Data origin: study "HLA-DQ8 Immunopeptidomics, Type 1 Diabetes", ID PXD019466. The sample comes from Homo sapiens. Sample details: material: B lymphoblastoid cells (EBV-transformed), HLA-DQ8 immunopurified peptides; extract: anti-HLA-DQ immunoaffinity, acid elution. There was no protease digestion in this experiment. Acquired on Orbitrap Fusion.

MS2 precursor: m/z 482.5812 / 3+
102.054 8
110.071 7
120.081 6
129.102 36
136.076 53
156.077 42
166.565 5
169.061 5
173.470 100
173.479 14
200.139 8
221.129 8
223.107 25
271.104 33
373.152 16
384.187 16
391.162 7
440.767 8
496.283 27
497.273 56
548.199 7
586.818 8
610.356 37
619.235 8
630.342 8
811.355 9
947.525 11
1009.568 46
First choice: EGSYEAAKILLDH (prob. 50%); else EGSYEAAKLLLDH (prob. 50%)
Fragment annotation for the leading candidate: y(4) at 497.273 | immonium Y at 136.076 | y(9) at 1009.568 | y(1) at 156.077 | y(5) at 610.356 | y(2) at 271.104 | y(9)-H2O^2+ at 496.283 | y(3) at 384.187 | AK internal at 200.139 | a(1) at 102.054 | b(6)-H2O at 619.235 | y(8)^2+ at 440.767 | y(10)^2+ at 586.818 | y(11)^2+ at 630.342 | b(5)-H2O at 548.199 | immonium H at 110.071 | b(2)-H2O at 169.061